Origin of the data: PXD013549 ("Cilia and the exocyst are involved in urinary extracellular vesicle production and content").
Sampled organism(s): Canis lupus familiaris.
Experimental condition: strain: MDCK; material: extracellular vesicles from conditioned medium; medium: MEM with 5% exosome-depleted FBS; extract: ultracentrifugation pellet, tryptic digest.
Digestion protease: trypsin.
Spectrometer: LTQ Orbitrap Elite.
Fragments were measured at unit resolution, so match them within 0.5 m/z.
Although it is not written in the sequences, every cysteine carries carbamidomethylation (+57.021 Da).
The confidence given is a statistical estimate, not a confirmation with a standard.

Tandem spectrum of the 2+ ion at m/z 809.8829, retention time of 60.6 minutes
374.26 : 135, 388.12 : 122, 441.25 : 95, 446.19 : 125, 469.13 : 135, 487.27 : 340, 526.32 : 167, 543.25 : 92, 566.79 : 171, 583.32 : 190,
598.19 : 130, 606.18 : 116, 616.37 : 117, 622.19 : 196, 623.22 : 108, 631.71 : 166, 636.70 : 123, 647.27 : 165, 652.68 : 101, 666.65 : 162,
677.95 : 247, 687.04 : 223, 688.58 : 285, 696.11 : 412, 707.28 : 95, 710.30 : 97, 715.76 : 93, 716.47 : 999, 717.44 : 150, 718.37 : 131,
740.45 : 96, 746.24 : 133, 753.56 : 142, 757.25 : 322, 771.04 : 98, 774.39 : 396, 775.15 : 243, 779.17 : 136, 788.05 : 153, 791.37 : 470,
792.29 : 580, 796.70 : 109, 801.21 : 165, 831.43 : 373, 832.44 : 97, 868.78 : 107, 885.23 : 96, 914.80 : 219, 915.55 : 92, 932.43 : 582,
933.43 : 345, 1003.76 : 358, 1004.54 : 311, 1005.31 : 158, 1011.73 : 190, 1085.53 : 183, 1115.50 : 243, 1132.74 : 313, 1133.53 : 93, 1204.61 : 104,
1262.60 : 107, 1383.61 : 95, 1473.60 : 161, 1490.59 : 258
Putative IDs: {"LDEEEATDNDLRAK": "99%"}
Modified residues: none
Formula: C65H107N19O29
Error: +1.9 ppm
Matched intensity: 41%
Cleavages seen: 9 of 13
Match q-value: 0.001
Source protein: Programmed cell death 6-interacting protein (PDCD6IP, A0A8C0PIN7)
Location: 458-471
Species: Canis lupus
Neutral mass: 1617.751 Da
Order not fixed by the main ion series: N9-L11, R12-K14
Peak identities: 716.47 -> y6, 932.43 -> y8, 696.11 -> y12^2+, 831.43 -> y7, 1003.76 -> y9, 933.43 -> y8 isotope, 487.27 -> b4 or y4, 1132.74 -> y10, 1115.50 -> b10-NH3 or y10-NH3, 631.71 -> y11^2+, 801.21 -> p-H2O^2+, 717.44 -> y6 isotope, 753.56 -> y13^2+, 374.26 -> y3, 469.13 -> b4-H2O, 598.19 -> b5-H2O, 616.37 -> b5, 832.44 -> y7 isotope, 1383.61 -> b12-H2O, 915.55 -> y8-NH3